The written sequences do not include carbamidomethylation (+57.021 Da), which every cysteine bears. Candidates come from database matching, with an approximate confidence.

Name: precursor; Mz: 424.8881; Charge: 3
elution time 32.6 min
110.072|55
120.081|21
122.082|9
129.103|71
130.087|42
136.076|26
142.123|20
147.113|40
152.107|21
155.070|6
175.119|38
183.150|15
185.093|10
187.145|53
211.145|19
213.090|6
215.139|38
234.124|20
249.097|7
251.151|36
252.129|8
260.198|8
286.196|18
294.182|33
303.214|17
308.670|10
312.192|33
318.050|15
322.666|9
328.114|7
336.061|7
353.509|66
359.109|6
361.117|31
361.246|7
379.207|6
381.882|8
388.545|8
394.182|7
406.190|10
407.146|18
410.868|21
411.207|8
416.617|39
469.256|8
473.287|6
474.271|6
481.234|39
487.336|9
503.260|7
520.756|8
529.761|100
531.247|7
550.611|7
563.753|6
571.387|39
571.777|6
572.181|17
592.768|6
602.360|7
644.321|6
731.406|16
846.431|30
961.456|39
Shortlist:
#1 LTPDDEDAIKR: very strong
PTMs: none
Chemical formula: C53H89N15O21
Monoisotopic mass: 1271.6357 Da
Mass error: +5.3 ppm
Share of listed intensity explained: 42%
Bonds covered: 8 of 10
From protein: Protein kinase C zeta type (PRKCZ, Q05513)
Position in protein: 559-569
Species: Homo sapiens
Peak labels:
ion	m/z
y1+	175.119
a2+	187.145
b2+	215.139
b3-H2O+	294.182
y2+	303.214
b3+	312.192
int PDD	328.114
y9+++	353.509
y8++	481.234
y4+	487.336
y9-H2O++	520.756
y9++	529.761
y10-NH3++	571.777
int PDDED	572.181
y5+	602.360
y6+	731.406
y7+	846.431
y8+	961.456

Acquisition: The origin of the sample is Homo sapiens. Fragmented using HCD.